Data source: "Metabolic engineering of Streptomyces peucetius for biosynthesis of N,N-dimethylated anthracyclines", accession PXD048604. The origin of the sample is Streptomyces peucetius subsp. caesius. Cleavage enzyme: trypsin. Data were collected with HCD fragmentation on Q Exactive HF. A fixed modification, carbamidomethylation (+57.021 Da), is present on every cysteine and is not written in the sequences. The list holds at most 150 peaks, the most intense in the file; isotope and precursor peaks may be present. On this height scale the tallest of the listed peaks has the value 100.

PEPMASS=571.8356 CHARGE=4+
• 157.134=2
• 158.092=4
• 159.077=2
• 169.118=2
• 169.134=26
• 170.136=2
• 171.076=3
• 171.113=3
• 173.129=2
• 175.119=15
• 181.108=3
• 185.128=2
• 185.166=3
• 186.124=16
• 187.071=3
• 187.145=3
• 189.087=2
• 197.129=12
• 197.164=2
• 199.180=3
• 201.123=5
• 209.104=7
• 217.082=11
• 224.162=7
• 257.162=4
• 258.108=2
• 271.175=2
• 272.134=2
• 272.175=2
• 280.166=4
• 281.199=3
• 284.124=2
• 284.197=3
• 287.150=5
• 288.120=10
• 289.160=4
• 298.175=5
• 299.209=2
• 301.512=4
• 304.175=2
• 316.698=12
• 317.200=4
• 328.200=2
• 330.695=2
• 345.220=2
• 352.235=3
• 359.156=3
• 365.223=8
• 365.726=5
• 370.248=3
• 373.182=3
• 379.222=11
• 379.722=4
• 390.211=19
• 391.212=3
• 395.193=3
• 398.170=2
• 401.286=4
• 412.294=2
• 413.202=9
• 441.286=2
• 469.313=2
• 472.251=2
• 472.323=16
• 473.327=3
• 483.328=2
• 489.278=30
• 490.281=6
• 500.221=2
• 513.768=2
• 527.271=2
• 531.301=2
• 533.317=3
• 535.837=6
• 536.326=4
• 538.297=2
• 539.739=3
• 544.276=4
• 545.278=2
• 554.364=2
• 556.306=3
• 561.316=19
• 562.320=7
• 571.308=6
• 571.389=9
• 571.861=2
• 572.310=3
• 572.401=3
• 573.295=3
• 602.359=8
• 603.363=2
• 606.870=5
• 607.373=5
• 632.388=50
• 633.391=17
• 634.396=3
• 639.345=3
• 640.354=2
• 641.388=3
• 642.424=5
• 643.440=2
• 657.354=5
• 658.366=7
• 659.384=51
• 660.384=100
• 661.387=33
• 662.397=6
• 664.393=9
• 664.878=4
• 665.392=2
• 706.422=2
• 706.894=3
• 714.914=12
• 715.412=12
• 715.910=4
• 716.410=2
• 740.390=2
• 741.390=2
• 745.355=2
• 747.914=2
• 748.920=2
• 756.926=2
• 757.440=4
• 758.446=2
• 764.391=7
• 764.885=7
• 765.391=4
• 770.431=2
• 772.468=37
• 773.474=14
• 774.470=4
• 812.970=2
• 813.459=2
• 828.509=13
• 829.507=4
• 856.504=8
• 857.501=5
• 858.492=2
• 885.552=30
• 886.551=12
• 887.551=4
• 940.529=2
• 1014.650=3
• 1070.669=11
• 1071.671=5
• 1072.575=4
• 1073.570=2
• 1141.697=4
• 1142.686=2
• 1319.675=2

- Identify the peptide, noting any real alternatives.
  FRISGVPVTDAAGKLLGIVTNR 99%

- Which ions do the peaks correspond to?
  - y1-NH3+, 158.092
- DA-CO internal, 159.077
- VP-CO internal, 169.134
- VP-CO internal 13C, 170.136
- LG internal, 171.113
- IS-CO internal, 173.129
- y1+, 175.119
- GK internal, 186.124
- DA internal, 187.071
- TD-CO internal, 189.087
- VP internal, 197.129
- IS internal, 201.123
- TD internal, 217.082
- AGK internal, 257.162
- DAA internal, 258.108
- y2-NH3+, 272.134
- PVT-H2O internal, 280.166
- LLG internal, 284.197
- b2-NH3+, 287.150
- TDA internal, 288.120
- y2+, 289.160
- PVT internal, 298.175
- GKL internal, 299.209
- b2+, 304.175
- AAGK internal, 328.200
- b6++, 330.695
- TDAA internal, 359.156
- AGKL internal, 370.248
- y3-NH3+, 373.182
- b7++, 379.222
- b7++ 13C, 379.722
- y3+, 390.211
- y3+ 13C, 391.212
- GKLL internal, 412.294
- PVTD internal, 413.202
- y4-NH3+, 472.251
- y4+, 489.278
- y4+ 13C, 490.281
- a5+, 533.317
- y10++, 535.837
- b5+, 561.316
- b5+ 13C, 562.320
- y5+, 602.359
- y5+ 13C, 603.363
- y12++, 606.870
- y12++ 13C, 607.373
- a6+, 632.388
- a6+ 13C, 633.391
- a6+ 13C2, 634.396
- y6+, 659.384
- b6+, 660.384
- b6+ 13C, 661.387
- y13++, 664.393
- y14++, 714.914
- y14++ 13C, 715.412
- y14++ 13C2, 715.910
- y14++ 13C3, 716.410
- b15-H2O++, 747.914
- b15++, 756.926
- b7+, 757.440
- b7+ 13C, 758.446
- y7+, 772.468
- y7+ 13C, 773.474
- y16++, 812.970
- b16++, 813.459
- a8+, 828.509
- a8+ 13C, 829.507
- b8+, 856.504
- b8+ 13C, 857.501
- y8+, 885.552
- y8+ 13C, 886.551
- y8+ 13C2, 887.551
- b9-NH3+, 940.529
- y10+, 1070.669
- y10+ 13C, 1071.671
- b10+, 1072.575
- b10+ 13C, 1073.570
- y11+, 1141.697

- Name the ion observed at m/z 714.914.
  m/z 714.914: y14++, the last 14 residues (TDAAGKLLGIVTNR), charge 2+.